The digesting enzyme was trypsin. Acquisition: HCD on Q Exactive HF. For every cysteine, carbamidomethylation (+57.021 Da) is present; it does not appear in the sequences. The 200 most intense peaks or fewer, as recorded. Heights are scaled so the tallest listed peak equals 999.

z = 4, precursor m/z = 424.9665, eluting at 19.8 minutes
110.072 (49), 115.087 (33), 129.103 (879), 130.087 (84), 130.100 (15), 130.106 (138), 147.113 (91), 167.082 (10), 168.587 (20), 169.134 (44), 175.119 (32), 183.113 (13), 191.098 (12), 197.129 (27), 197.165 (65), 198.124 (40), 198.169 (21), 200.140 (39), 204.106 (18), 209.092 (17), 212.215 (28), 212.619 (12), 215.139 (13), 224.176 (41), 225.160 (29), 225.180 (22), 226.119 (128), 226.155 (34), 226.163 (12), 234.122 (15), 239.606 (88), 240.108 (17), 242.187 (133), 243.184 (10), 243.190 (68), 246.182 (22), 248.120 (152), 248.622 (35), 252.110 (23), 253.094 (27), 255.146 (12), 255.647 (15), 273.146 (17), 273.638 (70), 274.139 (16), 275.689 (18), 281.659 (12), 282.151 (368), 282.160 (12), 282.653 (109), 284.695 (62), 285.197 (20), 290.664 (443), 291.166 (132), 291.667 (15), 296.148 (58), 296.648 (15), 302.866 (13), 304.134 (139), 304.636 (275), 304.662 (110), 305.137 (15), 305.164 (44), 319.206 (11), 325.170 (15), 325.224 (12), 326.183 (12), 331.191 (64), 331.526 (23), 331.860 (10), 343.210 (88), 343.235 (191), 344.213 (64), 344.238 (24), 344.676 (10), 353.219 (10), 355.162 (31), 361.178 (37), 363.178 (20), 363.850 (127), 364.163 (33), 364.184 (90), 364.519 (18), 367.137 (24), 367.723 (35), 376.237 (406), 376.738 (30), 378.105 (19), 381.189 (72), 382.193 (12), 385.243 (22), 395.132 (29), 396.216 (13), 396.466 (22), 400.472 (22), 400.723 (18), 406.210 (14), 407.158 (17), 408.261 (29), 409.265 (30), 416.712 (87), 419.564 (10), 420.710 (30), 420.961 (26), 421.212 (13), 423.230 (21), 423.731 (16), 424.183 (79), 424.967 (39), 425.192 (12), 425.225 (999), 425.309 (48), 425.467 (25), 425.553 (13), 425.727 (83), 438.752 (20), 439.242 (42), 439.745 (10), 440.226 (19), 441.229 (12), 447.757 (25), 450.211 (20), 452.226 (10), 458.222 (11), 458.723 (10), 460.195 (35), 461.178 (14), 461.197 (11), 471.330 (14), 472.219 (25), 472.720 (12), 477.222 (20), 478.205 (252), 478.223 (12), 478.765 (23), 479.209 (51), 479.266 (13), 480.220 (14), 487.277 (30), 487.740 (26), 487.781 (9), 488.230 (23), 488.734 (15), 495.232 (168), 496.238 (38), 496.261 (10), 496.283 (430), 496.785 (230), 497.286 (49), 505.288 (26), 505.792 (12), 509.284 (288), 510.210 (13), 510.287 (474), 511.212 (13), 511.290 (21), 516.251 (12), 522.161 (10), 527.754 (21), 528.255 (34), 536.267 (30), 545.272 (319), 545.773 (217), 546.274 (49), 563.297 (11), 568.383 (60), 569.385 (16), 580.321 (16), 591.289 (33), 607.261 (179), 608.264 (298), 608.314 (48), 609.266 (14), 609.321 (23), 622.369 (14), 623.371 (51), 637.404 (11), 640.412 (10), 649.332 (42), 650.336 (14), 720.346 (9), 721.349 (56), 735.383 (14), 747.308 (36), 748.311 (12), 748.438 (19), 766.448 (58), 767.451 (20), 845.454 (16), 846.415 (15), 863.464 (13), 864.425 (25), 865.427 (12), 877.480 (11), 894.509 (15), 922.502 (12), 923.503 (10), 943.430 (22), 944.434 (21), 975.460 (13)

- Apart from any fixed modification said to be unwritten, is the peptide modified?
  Yes. Modification list: phosphorylation on S9.

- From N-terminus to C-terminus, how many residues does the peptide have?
  The peptide has 14 residues.

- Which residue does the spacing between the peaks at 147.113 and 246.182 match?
  The difference is 99.069, which corresponds to valine (V), residue mass 99.068.

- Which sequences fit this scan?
  KDHNIPQES(ph)PKPVK
Confidence in the match: 99%

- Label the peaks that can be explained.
  110.072 [imm(H)]; 129.103 [y1-H2O]; 130.087 [y1-NH3]; 130.106 [y1-H2O 13C]; 147.113 [y1]; 191.098 [b3++]; 226.119 [b2-H2O]; 239.606 [b4-NH3++]; 240.108 [b4-NH3++ 13C]; 246.182 [y2]; 248.120 [b4++]; 248.622 [b4++ 13C]; 284.695 [y5++]; 285.197 [y5++ 13C]; 296.148 [b5-NH3++]; 296.648 [b5-NH3++ 13C]; 304.662 [b5++]; 305.164 [b5++ 13C]; 319.206 [y6-H3PO4++]; 325.224 [y3-H2O]; 343.235 [y3]; 344.238 [y3 13C]; 344.676 [b6-NH3++]; 355.162 [int PQE]; 363.178 [b3-H2O]; 363.850 [y9+++]; 364.163 [b3-NH3]; 364.184 [y12++++]; 367.137 [int DHN]; 381.189 [b3]; 382.193 [b3 13C]; 400.472 [prec-H3PO4++++]; 400.723 [prec-H3PO4++++ 13C]; 420.710 [prec-NH3++++]; 420.961 [prec-NH3++++ 13C]; 421.212 [prec-NH3++++ 13C2]; 424.967 [prec++++]; 447.757 [y8-H3PO4++]; 471.330 [y4]; 477.222 [b4-H2O]; 478.205 [b4-NH3]; 478.223 [b4-H2O 13C]; 479.209 [b4-NH3 13C]; 480.220 [int DHNI]; 487.740 [y8-H2O++]; 488.230 [y8-NH3++]; 488.734 [y8-NH3++ 13C]; 495.232 [b4]; 496.238 [b4 13C]; 496.283 [y9-H3PO4++]; 496.785 [y9-H3PO4++ 13C]; 497.286 [y9-H3PO4++ 13C2]; 516.251 [b9-H3PO4++]; 522.161 [int PQES(ph)]; 536.267 [y9-H2O++]; 545.272 [y9++]; 545.773 [y9++ 13C]; 546.274 [y9++ 13C2]; 568.383 [y5]; 569.385 [y5 13C]; 580.321 [a5]; 591.289 [b5-NH3]; 608.314 [b5]; 609.321 [b5 13C]; 637.404 [y6-H3PO4]; 735.383 [y6]; 747.308 [int PQES(ph)PK]; 748.311 [int PQES(ph)PK 13C]; 766.448 [y7-H3PO4]; 767.451 [y7-H3PO4 13C]; 846.415 [y7-H2O]; 864.425 [y7]; 865.427 [y7 13C]; 894.509 [y8-H3PO4]; 975.460 [y8-NH3]